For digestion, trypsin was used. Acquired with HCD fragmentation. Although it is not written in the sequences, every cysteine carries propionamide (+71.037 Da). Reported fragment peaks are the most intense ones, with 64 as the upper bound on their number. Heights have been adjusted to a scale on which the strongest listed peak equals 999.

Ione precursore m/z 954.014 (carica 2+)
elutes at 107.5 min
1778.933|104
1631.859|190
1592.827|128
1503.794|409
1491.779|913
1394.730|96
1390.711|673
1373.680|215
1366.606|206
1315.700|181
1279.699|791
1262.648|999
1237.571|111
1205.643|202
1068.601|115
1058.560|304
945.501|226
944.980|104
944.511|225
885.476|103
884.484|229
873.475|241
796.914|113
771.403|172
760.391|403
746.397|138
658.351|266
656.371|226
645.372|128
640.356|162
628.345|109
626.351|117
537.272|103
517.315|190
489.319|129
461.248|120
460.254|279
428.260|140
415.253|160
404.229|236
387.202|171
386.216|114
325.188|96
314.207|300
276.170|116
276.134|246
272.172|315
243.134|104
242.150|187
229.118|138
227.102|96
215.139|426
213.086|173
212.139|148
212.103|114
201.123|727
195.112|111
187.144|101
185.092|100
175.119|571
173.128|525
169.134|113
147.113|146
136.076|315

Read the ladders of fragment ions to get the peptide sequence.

Taking the precursor at m/z 954.014 with its charge of 2+, we get a neutral mass of 1906.013 Da.

y series, read from the C-terminus, starting from water plus a proton (19.018):
y1 175.119: +156.101 = R
y 460.254: +285.135 = a gap consistent with E + R, or V + W
y 760.391: +300.137 = a gap consistent with H + Y, or N + W
y 873.475: +113.084 = L/I
y 944.511: +71.036 = A
y 1058.560: +114.049 = N
y 1205.643: +147.083 = F
y 1262.648: +57.005 = G
y 1390.711: +128.063 = Q
y 1503.794: +113.083 = L/I
y 1631.859: +128.065 = Q
y 1778.933: +147.074 = F
Intact peptide (MH+) less the final y ion: 128.09 = K

Reading the b ions from the N-terminus, with a proton (1.007) as the start:
b2 276.170: +275.163 = a gap consistent with F + K
b3 404.229: +128.059 = Q
b4 517.315: +113.086 = L/I
b5 645.372: +128.057 = Q

Together the steps give KFQLQGFNAL[300.137][285.135]R, with each open stretch written as its mass. Any L could be I.

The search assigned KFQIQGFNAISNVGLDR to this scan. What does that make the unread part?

SNV accounts for the 300.137 gap (calc. 300.143).
GLD accounts for the 285.135 gap (calc. 285.132).
Whole peptide: calculated 1906.006 Da, measured 1906.013.

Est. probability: 99%
What each peak is: y1+ 175.119 | b2+ 276.170 | b3-H2O+ 386.216 | b3-NH3+ 387.202 | b3+ 404.229 | y4+ 460.254 | a4+ 489.319 | b4+ 517.315 | b5-NH3+ 628.345 | b5+ 645.372 | y7+ 760.391 | y8+ 873.475 | y9+ 944.511 | parent-NH3++ 945.501 | y10+ 1058.560 | y11+ 1205.643 | y12+ 1262.648 | y13-NH3+ 1373.680 | y13+ 1390.711 | y14+ 1503.794 | y15+ 1631.859 | y16+ 1778.933
Probably co-isolated: TVITPDPNLAIDEVGVPR, charge 2, m/z 953.52; its peaks: b2+ 201.123 | y2+ 272.172 | b3+ 314.207 | b4+ 415.253 | y4+ 428.260 | y6+ 656.371 | y7+ 771.403 | y8+ 884.484 | y10+ 1068.601 | y12+ 1279.699 | y13+ 1394.730 | y14+ 1491.779 | y15+ 1592.827